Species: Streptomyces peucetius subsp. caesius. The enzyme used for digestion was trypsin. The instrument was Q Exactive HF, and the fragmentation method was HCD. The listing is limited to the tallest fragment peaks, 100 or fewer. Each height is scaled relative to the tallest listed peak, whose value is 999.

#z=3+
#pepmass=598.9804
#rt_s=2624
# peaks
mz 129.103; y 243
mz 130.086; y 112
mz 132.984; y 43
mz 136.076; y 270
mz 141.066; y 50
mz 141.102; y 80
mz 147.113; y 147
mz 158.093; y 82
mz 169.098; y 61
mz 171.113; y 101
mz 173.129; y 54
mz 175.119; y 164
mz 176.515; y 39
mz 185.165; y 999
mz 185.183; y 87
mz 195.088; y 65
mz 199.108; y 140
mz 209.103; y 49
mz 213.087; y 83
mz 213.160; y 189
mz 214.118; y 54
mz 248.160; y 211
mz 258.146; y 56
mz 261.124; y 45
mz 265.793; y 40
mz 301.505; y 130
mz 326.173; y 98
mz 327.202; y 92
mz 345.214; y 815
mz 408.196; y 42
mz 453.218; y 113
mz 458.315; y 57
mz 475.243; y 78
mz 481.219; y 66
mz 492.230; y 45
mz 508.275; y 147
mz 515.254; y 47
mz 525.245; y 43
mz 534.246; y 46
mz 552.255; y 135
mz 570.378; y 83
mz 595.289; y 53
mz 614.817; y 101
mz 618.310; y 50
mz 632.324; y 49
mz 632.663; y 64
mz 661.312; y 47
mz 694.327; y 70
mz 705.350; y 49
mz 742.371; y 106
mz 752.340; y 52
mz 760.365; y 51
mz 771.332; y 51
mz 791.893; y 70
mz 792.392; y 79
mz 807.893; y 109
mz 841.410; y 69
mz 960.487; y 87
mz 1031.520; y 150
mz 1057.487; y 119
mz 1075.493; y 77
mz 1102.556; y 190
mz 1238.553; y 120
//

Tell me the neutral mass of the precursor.
With 1.00728 as the proton mass, (m/z − 1.00728) × 3 = 1793.919 Da.

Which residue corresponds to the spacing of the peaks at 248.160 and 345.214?
The two peaks differ by 97.054; this matches proline (P), residue mass 97.053.

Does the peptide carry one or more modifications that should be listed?
The answer is no.

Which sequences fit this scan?
1. LVGTQGHAAAFSFYPTK (99%)

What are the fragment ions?
185.165: a2
345.214: y3
136.076: immonium Y
129.103: y1-H2O
248.160: y2
1102.556: y10
213.160: b2
1031.520: y9
147.113: y1
508.275: y4
199.108: PT internal
130.086: y1-NH3
742.371: y6
171.113: PT-CO internal
327.202: y3-H2O
960.487: y8
792.392: y15²⁺ 13C
791.893: y15²⁺
841.410: y16²⁺
195.088: GH internal
258.146: VGT internal
214.118: AAA internal
209.103: HA internal
261.124: YP internal

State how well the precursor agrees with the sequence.
The calculated value is m/z 598.9773, and the resulting error is +5.2 ppm.

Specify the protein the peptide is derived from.
Daunorubicin biosynthesis sensory transduction protein DnrJ (dnrJ, P25048), residues 170 to 186.

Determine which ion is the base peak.
What appears at m/z 185.165 is a2, namely the first 2 residues (LV), charge 1+, minus CO.

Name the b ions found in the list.
b2.